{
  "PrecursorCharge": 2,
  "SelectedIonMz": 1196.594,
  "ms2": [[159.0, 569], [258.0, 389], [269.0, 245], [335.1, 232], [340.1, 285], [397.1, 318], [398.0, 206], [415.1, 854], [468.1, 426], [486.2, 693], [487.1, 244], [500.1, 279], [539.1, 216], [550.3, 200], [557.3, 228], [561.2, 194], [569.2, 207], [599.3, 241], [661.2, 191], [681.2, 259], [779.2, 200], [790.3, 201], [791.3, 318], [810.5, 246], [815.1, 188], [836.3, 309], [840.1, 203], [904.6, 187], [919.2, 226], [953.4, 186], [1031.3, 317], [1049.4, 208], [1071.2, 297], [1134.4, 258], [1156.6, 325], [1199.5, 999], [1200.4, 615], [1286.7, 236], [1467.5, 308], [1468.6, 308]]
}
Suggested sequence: EVWAIAGPTPGNPALQEYYTSK
Estimated confidence: 0.90
Alternative assignments: n/a
PTMs: none
Formula: C110H162N26O34
Backbone bonds with an ion: 9 of 21
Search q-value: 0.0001
Observed mass: 2391.173 Da
Order not shown by the fragments: E1-W3, A6-T9, P10-N12, P13-A14, L15-Q16, T20-K22
Peak annotations:
  1199.5 y10
  415.1 b3
  486.2 b4
  1200.4 y10 isotope
  159.0 imm. W
  468.1 b4-H2O
  397.1 b3-H2O
  1031.3 y8
  1467.5 y13
  1468.6 y13 isotope
  487.1 b4 isotope
  599.3 b5
  335.1 y3
  790.3 y6
  661.2 y5

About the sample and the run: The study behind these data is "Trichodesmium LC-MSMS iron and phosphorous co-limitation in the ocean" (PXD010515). Taxon: Trichodesmium erythraeum IMS101. Conditions of this sample: strain: IMS101. The digest was prepared with trypsin. Instrument used: Orbitrap Fusion. MS2 resolution: low (0.5 m/z tolerance).